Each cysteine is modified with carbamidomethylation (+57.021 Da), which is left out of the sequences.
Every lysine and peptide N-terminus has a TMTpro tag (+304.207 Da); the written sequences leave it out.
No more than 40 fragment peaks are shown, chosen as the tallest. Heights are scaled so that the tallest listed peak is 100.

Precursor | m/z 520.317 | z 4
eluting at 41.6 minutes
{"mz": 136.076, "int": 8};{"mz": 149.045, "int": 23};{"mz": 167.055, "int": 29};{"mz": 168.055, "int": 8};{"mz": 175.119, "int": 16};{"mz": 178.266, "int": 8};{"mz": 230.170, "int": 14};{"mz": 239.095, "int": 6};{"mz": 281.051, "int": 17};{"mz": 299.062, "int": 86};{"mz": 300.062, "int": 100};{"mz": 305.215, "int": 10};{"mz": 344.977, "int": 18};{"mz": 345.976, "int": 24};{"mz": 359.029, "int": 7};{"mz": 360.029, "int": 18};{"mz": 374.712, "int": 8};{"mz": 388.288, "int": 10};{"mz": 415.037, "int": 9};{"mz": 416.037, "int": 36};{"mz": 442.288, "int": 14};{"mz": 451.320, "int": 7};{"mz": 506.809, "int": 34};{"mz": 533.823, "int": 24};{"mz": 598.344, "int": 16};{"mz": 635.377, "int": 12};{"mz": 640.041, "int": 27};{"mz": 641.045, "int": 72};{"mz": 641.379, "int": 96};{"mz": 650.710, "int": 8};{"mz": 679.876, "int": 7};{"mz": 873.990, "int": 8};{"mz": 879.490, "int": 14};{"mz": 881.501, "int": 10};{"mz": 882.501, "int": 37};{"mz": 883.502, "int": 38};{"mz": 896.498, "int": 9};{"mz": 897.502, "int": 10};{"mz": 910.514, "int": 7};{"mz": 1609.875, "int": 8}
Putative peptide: DKVDEYIKR
Confidence: 90%
Theoretical neutral mass: 2077.2353 Da
Share of listed intensity explained: 16%
Cleavages seen: 4 of 8
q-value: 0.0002
Source protein: NEDD8-conjugating enzyme UBE2F (Ube2f, Q9CY34)
Residues: 174-182
Species: Mus musculus
Measured neutral mass: 2077.239 Da
Interpreted peaks:
{"mz": 136.076, "int": 8} <imm(Y)>;{"mz": 149.045, "int": 23} <none>;{"mz": 167.055, "int": 29} <none>;{"mz": 168.055, "int": 8} <none>;{"mz": 175.119, "int": 16} <y1>;{"mz": 178.266, "int": 8} <none>;{"mz": 230.170, "int": 14} <none>;{"mz": 239.095, "int": 6} <none>;{"mz": 281.051, "int": 17} <none>;{"mz": 299.062, "int": 86} <none>;{"mz": 300.062, "int": 100} <none>;{"mz": 305.215, "int": 10} <cleaved tag>;{"mz": 344.977, "int": 18} <none>;{"mz": 345.976, "int": 24} <none>;{"mz": 359.029, "int": 7} <none>;{"mz": 360.029, "int": 18} <none>;{"mz": 374.712, "int": 8} <none>;{"mz": 388.288, "int": 10} <none>;{"mz": 415.037, "int": 9} <none>;{"mz": 416.037, "int": 36} <none>;{"mz": 442.288, "int": 14} <y4++>;{"mz": 451.320, "int": 7} <none>;{"mz": 506.809, "int": 34} <y5++>;{"mz": 533.823, "int": 24} <b4++>;{"mz": 598.344, "int": 16} <b5++>;{"mz": 635.377, "int": 12} <b8+++>;{"mz": 640.041, "int": 27} <none>;{"mz": 641.045, "int": 72} <none>;{"mz": 641.379, "int": 96} <none>;{"mz": 650.710, "int": 8} <none>;{"mz": 679.876, "int": 7} <b6++>;{"mz": 873.990, "int": 8} <none>;{"mz": 879.490, "int": 14} <none>;{"mz": 881.501, "int": 10} <none>;{"mz": 882.501, "int": 37} <none>;{"mz": 883.502, "int": 38} <none>;{"mz": 896.498, "int": 9} <none>;{"mz": 897.502, "int": 10} <none>;{"mz": 910.514, "int": 7} <none>;{"mz": 1609.875, "int": 8} <none>

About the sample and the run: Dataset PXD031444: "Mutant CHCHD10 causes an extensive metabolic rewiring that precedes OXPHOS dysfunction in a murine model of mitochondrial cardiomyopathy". The sample was sourced from Mus musculus. Enzyme: trypsin. How were the spectra acquired? On Orbitrap Fusion Lumos, using HCD.